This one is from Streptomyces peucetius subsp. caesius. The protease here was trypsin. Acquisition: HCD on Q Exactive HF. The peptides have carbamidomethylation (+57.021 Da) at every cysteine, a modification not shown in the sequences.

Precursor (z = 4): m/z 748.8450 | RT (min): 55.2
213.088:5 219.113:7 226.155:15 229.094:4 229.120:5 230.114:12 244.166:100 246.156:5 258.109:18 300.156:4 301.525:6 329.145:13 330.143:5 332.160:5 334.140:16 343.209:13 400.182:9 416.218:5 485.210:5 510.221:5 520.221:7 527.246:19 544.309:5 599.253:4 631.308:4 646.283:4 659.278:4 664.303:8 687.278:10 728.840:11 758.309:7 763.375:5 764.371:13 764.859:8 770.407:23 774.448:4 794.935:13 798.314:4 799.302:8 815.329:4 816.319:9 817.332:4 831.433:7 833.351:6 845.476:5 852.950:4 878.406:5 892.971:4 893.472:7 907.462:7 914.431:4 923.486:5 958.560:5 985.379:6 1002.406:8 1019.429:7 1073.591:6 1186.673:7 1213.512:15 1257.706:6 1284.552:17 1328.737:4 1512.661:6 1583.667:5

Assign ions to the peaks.
244.166	y2+
770.407	y7+
527.246	int PEKGD
334.140	int FAD
226.155	y2-H2O+
764.371	y14++
728.840	y13++
816.319	b7-NH3+
1002.406	b8-NH3+
907.462	y8+
520.221	int WFAD
1019.429	b8+
833.351	b7+
878.406	y16++
485.210	b4+
330.143	int QNS
416.218	y4+
544.309	y5+
300.156	int ADI
599.253	b5+
229.094	b2+
815.329	b7-H2O+

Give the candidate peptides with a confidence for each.
* NNQQNSFWFADIAGYDDVHPEKGDPK (confidence 0.99)

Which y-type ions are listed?
y2, y4, y5, y7, y8, y13, y14 and y16.